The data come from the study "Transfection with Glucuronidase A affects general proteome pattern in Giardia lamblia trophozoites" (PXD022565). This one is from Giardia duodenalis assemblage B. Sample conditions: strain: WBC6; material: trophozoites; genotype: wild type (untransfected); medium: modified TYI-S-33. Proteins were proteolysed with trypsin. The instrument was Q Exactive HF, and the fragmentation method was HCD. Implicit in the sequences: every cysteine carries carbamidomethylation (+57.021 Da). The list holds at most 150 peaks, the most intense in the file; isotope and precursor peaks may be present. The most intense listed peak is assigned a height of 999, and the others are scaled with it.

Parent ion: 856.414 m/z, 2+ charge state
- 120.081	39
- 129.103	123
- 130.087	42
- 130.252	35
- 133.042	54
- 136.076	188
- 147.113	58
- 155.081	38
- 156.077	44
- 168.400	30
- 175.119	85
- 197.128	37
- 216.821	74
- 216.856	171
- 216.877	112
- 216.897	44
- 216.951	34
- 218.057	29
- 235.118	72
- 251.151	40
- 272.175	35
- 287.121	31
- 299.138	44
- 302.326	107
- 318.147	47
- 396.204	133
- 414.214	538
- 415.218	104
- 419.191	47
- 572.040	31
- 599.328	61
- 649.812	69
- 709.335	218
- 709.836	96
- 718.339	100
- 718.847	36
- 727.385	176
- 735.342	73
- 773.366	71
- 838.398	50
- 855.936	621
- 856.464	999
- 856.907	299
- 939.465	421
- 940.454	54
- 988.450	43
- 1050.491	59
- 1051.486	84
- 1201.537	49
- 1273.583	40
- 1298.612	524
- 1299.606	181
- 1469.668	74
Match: YLHPFDPDQPQAQR
Estimated confidence: 0.99
Mods: none | Explained intensity: 46% | Backbone bonds with an ion: 6 of 13 | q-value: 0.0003 | Precursor neutral mass: 1710.813 Da
Peak labels: y1 (175.119), y5 (599.328), y6 (727.385), y8 (939.465), y11 (1298.612), y11^2+ (649.812), y12^2+ (718.339), b3 (414.214), b6 (773.366), y12-H2O^2+ (709.335), b3-H2O (396.204), int(HP) (235.118), int(LH) (251.151), F immonium (120.081), Y immonium (136.076), b3 isotope (415.218), y12-H2O^2+ isotope (709.836), y12^2+ isotope (718.847), y11 isotope (1299.606)